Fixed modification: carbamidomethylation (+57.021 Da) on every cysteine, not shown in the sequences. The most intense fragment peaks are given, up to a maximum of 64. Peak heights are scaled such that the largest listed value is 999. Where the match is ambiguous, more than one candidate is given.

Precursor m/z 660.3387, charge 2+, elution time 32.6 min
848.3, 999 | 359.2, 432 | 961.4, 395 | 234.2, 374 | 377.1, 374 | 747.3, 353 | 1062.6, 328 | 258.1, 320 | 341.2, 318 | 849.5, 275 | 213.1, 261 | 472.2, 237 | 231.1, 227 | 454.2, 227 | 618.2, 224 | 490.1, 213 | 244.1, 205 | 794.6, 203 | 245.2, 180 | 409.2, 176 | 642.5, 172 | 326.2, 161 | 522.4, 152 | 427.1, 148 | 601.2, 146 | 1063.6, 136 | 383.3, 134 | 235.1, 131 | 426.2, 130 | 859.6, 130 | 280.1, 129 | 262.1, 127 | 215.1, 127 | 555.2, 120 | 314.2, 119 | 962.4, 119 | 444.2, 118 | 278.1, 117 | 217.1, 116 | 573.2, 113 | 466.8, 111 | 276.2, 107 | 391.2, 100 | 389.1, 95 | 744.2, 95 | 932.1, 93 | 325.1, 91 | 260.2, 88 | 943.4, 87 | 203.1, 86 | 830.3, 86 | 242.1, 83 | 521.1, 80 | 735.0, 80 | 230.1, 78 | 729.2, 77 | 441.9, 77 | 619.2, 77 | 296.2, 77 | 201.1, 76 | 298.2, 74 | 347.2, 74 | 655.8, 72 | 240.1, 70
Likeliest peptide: GAETLTEQLTEK, probability 0.99
Modifications: none | Molecular formula: C55H94N14O23 | Precursor mass error: +0.9 ppm | Explained intensity: 53% | Backbone bonds with an ion: 8 of 11 | Residues whose order the peaks leave open: G1-E3, E11-K12
Peaks accounted for:
848.3 → y7+
359.2 → b4+
961.4 → y8+
377.1 → y3+
747.3 → y6+
1062.6 → y9+
258.1 → b3+
341.2 → b4-H2O+
849.5 → y7+ isotope
472.2 → b5+
454.2 → b5-H2O+
618.2 → y5+
490.1 → y4+
1063.6 → y9+ isotope
555.2 → b6-H2O+
962.4 → y8+ isotope
444.2 → a5+
573.2 → b6+
276.2 → y2+
943.4 → b9+
830.3 → b8+
230.1 → a3+
729.2 → y6-H2O+
619.2 → y5+ isotope
240.1 → b3-H2O+

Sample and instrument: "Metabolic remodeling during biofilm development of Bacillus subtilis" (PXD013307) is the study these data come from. The sample was obtained from Bacillus subtilis subsp. subtilis NCIB 3610 = ATCC 6051 = DSM 10. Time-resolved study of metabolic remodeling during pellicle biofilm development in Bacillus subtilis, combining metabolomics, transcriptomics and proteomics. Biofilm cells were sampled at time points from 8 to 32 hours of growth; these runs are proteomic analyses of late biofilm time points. Sample details: strain: NCIB 3610; material: pellicle biofilm cells; time: 28 h. Peptides were produced with trypsin as the protease. Method used for fragmentation: HCD. Low-resolution MS/MS; allow 0.5 m/z on fragment masses.